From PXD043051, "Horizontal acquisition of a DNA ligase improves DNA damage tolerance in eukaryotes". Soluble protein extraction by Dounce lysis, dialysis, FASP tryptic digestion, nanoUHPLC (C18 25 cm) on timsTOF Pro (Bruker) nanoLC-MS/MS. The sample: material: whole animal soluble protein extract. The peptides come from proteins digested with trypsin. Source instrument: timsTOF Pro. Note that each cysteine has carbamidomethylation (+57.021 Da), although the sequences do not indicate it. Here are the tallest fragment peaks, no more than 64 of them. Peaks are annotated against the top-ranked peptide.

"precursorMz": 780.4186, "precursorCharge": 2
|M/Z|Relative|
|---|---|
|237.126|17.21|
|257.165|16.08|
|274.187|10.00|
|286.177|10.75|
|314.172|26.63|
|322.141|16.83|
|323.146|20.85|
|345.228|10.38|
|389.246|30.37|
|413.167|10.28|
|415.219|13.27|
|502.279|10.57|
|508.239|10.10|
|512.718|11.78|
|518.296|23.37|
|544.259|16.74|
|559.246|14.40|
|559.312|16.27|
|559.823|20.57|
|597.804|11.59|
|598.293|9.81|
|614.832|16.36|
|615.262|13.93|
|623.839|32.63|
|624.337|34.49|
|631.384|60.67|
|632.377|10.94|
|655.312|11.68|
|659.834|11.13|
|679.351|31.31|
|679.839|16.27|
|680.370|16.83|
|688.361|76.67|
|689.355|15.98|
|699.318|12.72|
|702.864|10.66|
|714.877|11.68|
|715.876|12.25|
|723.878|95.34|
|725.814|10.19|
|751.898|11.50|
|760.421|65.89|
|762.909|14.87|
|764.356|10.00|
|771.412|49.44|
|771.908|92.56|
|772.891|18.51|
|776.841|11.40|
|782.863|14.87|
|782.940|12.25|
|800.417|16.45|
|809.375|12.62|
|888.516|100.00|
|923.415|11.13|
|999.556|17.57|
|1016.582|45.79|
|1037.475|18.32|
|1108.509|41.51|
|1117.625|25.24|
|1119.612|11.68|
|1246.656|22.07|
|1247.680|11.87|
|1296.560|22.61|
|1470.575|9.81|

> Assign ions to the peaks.
y(3) 389.25 | y(4) 518.30 | y(5) 631.38 | y(6) 760.42 | y(7) 888.52 | y(8) 1016.58 | y(9) 1117.63 | y(9)++ 559.31 | y(10) 1246.66 | y(10)++ 623.84 | y(11)++ 688.36 | y(12)++ 723.88 | b(3) 314.17 | b(5) 544.26 | b(7) 800.42 | y(8)-NH3 999.56 | y(10)-H2O++ 614.83 | y(11)-H2O++ 679.35 | y(11)-NH3++ 679.84 | y(12)-H2O++ 714.88 | a(3) 286.18 | prec-H2O++ 771.41 | prec-NH3++ 771.91 | y(10)++ M+1 624.34

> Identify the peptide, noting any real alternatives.
IAEETQKEIELTR, very high, 99%

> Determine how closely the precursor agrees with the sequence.
The error is +1.5 ppm relative to the theoretical m/z of 780.4174.

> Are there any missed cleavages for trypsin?
Missed sites: 1, after K7.

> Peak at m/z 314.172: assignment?
m/z 314.172 is assigned as b(3), that is, the first 3 residues (IAE), charge 1+.